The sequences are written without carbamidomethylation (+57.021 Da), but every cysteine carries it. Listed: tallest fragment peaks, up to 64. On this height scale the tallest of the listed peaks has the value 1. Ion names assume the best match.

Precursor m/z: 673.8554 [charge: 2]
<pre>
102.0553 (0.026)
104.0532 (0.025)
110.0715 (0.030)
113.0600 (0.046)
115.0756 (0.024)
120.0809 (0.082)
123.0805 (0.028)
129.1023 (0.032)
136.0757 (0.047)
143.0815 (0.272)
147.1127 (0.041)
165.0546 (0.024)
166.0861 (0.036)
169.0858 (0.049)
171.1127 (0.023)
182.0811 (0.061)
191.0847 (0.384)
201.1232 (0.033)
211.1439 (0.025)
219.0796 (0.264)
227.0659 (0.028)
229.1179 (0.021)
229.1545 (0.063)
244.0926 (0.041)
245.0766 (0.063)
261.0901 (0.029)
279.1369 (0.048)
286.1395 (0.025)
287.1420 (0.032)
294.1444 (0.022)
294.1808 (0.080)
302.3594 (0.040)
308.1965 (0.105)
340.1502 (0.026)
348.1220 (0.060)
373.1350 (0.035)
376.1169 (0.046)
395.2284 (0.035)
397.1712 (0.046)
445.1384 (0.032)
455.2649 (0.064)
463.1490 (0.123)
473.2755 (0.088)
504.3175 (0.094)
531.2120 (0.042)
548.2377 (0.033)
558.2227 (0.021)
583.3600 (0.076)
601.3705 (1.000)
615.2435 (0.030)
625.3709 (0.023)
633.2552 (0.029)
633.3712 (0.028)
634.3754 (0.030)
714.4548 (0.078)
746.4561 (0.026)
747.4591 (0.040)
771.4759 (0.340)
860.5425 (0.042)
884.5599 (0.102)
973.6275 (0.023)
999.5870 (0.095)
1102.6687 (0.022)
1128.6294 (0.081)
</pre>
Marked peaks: imm. E at 102.0553, imm. M at 104.0532, imm. F at 120.0809, y1-H2O at 129.1023, y1 at 147.1127, LG internal at 171.1127, a2 at 191.0847, DL-CO internal at 201.1232, LP internal at 211.1439, b2 at 219.0796, ED-H2O internal at 227.0659, DL internal at 229.1179, ED internal at 245.0766, ME internal at 261.0901, DLG internal at 286.1395, y2 at 294.1808, LPP internal at 308.1965, b3 at 348.1220, MED internal at 376.1169, b4-H2O at 445.1384, PPIF internal at 455.2649, b4 at 463.1490, y4 at 504.3175, b5-H2O at 558.2227, y5 at 601.3705, b6-H2O at 615.2435, b6 at 633.2552, y6 at 714.4548, y7 at 771.4759, y8 at 884.5599, y9 at 999.5870, y10 at 1128.6294
Peptide matches:
- SMEDLGLPPIFK	99%
Mods: none | Chemical formula: C62H99N13O18S | Monoisotopic mass: 1345.6952 Da | Precursor mass error: +0.8 ppm | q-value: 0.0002 | Measured neutral mass: 1345.696 Da

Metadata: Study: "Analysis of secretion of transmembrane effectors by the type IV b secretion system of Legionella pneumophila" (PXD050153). Sampled organism(s): Legionella pneumophila. Digestion protease: trypsin. Tandem mass spectra were obtained on Q Exactive by means of HCD fragmentation.